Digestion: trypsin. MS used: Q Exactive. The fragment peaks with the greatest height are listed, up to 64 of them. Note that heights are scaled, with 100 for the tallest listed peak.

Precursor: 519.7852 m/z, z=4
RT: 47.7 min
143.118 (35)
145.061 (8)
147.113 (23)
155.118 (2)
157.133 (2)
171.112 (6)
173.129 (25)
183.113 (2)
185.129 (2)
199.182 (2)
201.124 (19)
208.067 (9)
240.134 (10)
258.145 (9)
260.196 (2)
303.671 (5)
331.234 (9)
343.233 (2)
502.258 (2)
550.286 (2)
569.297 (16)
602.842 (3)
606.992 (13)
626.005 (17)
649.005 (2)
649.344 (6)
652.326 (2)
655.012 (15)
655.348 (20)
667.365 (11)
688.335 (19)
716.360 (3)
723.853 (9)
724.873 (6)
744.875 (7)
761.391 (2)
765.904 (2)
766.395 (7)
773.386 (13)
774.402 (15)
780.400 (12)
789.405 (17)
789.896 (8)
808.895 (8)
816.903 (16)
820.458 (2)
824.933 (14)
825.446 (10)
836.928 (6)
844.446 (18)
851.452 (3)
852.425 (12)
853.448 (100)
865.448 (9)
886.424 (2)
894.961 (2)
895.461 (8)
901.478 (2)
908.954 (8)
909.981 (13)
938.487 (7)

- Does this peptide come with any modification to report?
  No modifications to list.

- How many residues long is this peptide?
  It has 19 residues.

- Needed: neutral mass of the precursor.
  The calculation (m/z − 1.00728) × 4 returns 2075.112 Da.

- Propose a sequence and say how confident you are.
  1. ISGLGTVDEIRDRAFDALK - 99%

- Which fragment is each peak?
  143.118 [int. GL-CO] | 145.061 [int. SG] | 147.113 [y1] | 157.133 [int. AL-CO] | 171.112 [int. GL] | 173.129 [a2] | 183.113 [b2-H2O] | 185.129 [int. AL] | 201.124 [b2] | 240.134 [b3-H2O] | 258.145 [b3] | 260.196 [y2] | 331.234 [y3] | 550.286 [y14+++] | 569.297 [y15+++] | 602.842 [y10++] | 606.992 [y16+++] | 626.005 [y17+++] | 655.012 [y18+++] | 655.348 [y18+++ M+1] | 667.365 [y11++] | 716.360 [y12-NH3++] | 724.873 [y12++] | 765.904 [y13-NH3++] | 774.402 [y13++] | 820.458 [y7] | 824.933 [y14++] | 844.446 [y15-H2O++] | 853.448 [y15++] | 901.478 [y16-NH3++] | 908.954 [b17++] | 909.981 [y16++] | 938.487 [y17++]

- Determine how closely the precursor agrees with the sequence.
  The calculated m/z equals 519.7826; accordingly, the error equals +5.1 ppm.